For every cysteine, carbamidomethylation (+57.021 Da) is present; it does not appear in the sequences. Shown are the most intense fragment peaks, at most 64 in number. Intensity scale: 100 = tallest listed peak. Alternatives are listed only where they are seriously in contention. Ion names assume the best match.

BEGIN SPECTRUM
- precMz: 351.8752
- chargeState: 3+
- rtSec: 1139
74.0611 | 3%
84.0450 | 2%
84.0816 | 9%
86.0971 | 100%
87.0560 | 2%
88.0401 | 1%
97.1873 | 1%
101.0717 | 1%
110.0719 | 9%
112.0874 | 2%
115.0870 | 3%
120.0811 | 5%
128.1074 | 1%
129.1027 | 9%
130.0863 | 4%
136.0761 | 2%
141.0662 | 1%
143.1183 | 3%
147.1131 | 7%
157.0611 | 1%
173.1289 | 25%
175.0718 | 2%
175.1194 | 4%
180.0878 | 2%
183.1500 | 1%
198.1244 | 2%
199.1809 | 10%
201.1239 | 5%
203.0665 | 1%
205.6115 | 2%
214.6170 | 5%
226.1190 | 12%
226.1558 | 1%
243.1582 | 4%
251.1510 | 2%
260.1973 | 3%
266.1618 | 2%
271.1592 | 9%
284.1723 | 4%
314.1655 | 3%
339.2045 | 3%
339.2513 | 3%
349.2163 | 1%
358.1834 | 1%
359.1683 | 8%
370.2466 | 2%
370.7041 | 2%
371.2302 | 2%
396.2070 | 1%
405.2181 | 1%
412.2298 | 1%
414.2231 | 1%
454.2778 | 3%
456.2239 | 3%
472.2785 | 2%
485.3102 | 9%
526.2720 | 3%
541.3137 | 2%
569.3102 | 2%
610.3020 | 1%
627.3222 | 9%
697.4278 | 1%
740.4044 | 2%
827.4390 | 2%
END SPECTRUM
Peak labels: 74.06: y1^2, 84.05: imm Q-NH3, 84.08: imm K-NH3, 86.10: imm L/I, 87.06: imm N, 101.07: imm Q, 110.07: imm H, 129.10: y1-H2O, 130.09: y1-NH3, 147.11: y1, 173.13: internal LS-CO, 199.18: a2, 201.12: internal LS, 266.16: y2-H2O, 284.17: y2, 314.17: y5^2, 370.70: y6^2, 405.22: y7-H2O^2, 412.23: y3, 414.22: y7^2, 526.27: y4, 610.30: y5-NH3, 627.32: y5, 740.40: y6, 827.44: y7
Best hit: LLSLTNQHK (99%)
Modifications: none; Precursor mass error: +5.6 ppm; Matched intensity: 65%; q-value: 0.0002; Observed mass: 1052.604 Da; Order not fixed by the main ion series: none

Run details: The sample was digested using trypsin. Acquired on Q Exactive HF.